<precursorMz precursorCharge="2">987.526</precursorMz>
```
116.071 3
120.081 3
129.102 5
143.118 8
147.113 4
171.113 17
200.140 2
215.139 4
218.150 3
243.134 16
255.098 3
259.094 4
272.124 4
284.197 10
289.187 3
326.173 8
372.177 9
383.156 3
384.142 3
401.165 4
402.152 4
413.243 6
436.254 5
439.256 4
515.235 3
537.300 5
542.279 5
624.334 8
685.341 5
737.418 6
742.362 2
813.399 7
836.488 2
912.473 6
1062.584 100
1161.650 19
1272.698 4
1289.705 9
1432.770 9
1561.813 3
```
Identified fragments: {"y1": 147.11, "y2": 218.15, "y3": 289.19, "y4": 436.25, "y5": 537.30, "y6": 624.33, "y7": 737.42, "y8": 836.49, "y10": 1062.58, "y11": 1161.65, "y12": 1289.71, "y13": 1432.77, "y14": 1561.81, "b2": 171.11, "b3": 284.20, "b4": 413.24, "b5": 542.28, "b6": 685.34, "b7": 813.40, "b8": 912.47, "y1-18": 129.10, "y2-18": 200.14, "a2": 143.12, "internal LE-28": 215.14, "internal LE": 243.13, "internal EE": 259.09, "internal E[+14.0157]Q": 272.12, "internal VPE": 326.17, "internal LEE": 372.18, "internal EE[+14.0157]Q-18": 383.16, "internal EEE[+14.0157]-18": 384.14, "internal EE[+14.0157]Q": 401.17, "internal EEE[+14.0157]": 402.15, "internal PEVL": 439.26, "internal LEEE[+14.0157]": 515.24, "F immonium": 120.08}
Proposed peptides:
#1 AVLEEE[+14.0157]QVPEVLSTFAAK 90%
Calculated monoisotopic mass: 1973.0357 Da | Intensity explained: 96% | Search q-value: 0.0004 | Protein's organism: Bacillus subtilis

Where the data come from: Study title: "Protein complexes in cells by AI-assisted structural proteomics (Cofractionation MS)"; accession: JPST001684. The origin of the sample is Bacillus subtilis subsp. subtilis str. 168. Sample details: strain: 168. enzyme=trypsin. The instrument in this experiment was Q Exactive.